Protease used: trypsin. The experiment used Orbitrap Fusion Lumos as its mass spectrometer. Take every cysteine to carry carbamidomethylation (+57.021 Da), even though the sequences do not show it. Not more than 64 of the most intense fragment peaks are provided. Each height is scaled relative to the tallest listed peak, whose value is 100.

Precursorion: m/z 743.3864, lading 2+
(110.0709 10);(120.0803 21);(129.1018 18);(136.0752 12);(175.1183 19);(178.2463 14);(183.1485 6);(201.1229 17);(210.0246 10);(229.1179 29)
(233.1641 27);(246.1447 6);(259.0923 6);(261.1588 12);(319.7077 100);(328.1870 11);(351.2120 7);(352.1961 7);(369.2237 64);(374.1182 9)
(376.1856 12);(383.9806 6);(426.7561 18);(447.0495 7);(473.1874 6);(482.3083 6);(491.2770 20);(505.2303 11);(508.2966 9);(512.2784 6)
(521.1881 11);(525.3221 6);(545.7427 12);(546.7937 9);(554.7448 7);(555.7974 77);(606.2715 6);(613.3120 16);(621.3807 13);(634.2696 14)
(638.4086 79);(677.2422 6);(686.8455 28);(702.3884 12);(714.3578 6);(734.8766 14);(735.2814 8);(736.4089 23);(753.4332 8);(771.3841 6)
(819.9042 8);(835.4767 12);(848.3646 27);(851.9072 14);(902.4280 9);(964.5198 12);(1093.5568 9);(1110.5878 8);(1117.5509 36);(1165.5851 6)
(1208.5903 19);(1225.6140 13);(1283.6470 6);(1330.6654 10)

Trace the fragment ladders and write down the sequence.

The neutral mass is 1484.758 Da for the 2+ precursor at m/z 743.3864.

y ions: C-terminus first, starting mass water plus a proton (19.018):
y1 175.1183: +156.1005 = R
y3 369.2237: +194.1054 = a gap consistent with P + P
y4 525.3221: +156.0984 = R
y5 638.4086: +113.0865 = L/I
y6 753.4332: +115.0246 = D
y 1110.5878: +357.1546 = a gap, left open
y 1225.6140: +115.0262 = D
How far from the last y ion to MH+? 260.15 = a gap that could be F + L/I

Reading from the N-terminal end, the b series starts at a proton (1.007):
b2 261.1588: +260.1515 = a gap that could be F + L/I
b3 376.1856: +115.0268 = D
b4 505.2303: +129.0447 = E
b5 634.2696: +129.0393 = E
b7 848.3646: +214.0950 = a gap that could be D + V
b9 1117.5509: +269.1863 = a gap that could be L/I + R
End of the b ladder to MH+ - H2O: 350.20 = a gap, left open

b 634.2696 plus y 753.4332 differs from the neutral mass plus two protons by 99.07 = V

Combined: <gap 260.1515>DEEVDLR<gap 194.1054>R. These steps give only the mass of each gap. L stands for leucine or isoleucine, which have the same mass.

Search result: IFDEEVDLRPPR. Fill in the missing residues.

260.1515: IF, 260.152 by calculation
194.1054: PP, 194.106 by calculation
Its calculated mass is 1484.762 Da, and the precursor gives 1484.758.

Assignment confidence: 99%
Ions assigned:
y1 175.1183
y3 369.2237
y4 525.3221
y5 638.4086
y6 753.4332
y7^2 426.7561
y8^2 491.2770
y9 1110.5878
y9^2 555.7974
y10 1225.6140
y10^2 613.3120
y11^2 686.8455
b2 261.1588
b3 376.1856
b4 505.2303
b5 634.2696
b7 848.3646
b9 1117.5509
y3-18 351.2120
y3-17 352.1961
y4-17 508.2966
y5-17 621.3807
y6-17 736.4089
y7-17 835.4767
y8-17 964.5198
y9-17 1093.5568
y9-18^2 546.7937
y10-17 1208.5903
a2 233.1641
a5 606.2715
precursor-17^2 734.8766
internal-EV-28 201.1229
internal-EV 229.1179
internal-EE 259.0923
internal-VDL 328.1870
internal-DEE 374.1182
internal-DEEV 473.1874
internal-FDEE 521.1881
Imm-F 120.0803